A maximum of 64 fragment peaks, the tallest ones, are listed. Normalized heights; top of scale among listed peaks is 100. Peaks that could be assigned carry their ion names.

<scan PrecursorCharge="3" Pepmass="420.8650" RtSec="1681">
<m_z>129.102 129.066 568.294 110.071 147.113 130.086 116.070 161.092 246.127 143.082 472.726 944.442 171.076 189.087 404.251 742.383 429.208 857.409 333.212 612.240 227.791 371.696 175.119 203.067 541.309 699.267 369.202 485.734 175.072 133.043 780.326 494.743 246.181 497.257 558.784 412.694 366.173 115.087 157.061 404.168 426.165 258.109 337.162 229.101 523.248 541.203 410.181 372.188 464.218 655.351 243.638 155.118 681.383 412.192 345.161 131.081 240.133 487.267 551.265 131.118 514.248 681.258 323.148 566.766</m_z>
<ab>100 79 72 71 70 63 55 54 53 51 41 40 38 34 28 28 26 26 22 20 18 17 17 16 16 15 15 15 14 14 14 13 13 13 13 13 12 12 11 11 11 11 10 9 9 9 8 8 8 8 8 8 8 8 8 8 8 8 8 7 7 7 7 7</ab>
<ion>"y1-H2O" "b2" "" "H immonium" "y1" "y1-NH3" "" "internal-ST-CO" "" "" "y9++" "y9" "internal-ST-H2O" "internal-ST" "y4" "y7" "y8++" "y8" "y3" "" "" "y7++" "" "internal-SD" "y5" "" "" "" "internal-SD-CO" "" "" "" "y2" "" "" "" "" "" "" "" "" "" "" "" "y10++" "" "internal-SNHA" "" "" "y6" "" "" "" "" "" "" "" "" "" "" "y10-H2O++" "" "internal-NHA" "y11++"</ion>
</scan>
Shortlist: {"GASTSDSNHASVK": "very strong"}
Modifications: none
Calculated monoisotopic mass: 1259.5742 Da
Error: -0.8 ppm
Backbone bonds with an ion: 11 of 12
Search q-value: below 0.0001
Protein match: Disks large-associated protein 5 (Dlgap5, Q8K4R9)
Residues: 383-395
Order taken from the database: G1-A2
Apparently also in the isolation window: C(cam)LAQHGR (2+, m/z 421.21): y1 175.12, b3 345.16, y3 369.20, y4 497.26, y5 568.29

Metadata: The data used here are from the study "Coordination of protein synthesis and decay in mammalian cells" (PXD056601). The biological material was derived from Mus musculus. The digest was prepared with trypsin. How were the spectra acquired? On Orbitrap Exploris 480, using HCD.